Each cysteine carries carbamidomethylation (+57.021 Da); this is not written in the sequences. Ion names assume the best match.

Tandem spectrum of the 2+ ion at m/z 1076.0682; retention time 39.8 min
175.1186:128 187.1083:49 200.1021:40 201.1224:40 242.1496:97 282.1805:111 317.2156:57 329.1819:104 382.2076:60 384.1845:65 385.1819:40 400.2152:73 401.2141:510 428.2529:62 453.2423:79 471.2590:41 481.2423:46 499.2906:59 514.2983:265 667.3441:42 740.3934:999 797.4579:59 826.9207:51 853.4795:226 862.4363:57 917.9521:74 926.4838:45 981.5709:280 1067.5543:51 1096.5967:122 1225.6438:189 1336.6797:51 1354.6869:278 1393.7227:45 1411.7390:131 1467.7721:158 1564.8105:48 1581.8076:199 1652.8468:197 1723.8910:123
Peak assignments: 175.12: y1 | 401.21: y3 | 514.30: y4 | 740.39: y6 | 853.48: y7 | 981.57: y8 | 1096.60: y9 | 1225.64: y10 | 1354.69: y11 | 1467.77: y12 | 1581.81: y13 | 1652.85: y14 | 826.92: y14²⁺ | 1723.89: y15 | 862.44: y15²⁺ | 187.11: b2 | 428.25: b4 | 499.29: b5 | 797.46: b8 | 926.48: b9 | 1411.74: b13 | 384.18: y3-NH3 | 1336.68: y11-H2O | 917.95: y16-NH3²⁺ | 282.18: b3-H2O | 667.34: b7-NH3 | 1393.72: b13-H2O | 1067.55: precursor-NH3²⁺ | 200.10: QA internal | 201.12: SI internal | 242.15: IQ internal | 329.18: SIQ internal | 385.18: QAAN internal
Putative peptide: VSIQAANLEEDKLPEIPER
Probability: 99%
Modifications: none; Calculated mass: 2150.1219 Da; Mass error: -0.0 ppm; Matched intensity: 92%; Neutral mass: 2150.122 Da; Residues the ladder does not order: V1-S2, I3-Q4, P14-E15, P17-E18

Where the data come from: The sample: run type: standard. Fragmentation | HCD. Source: synthetic peptides.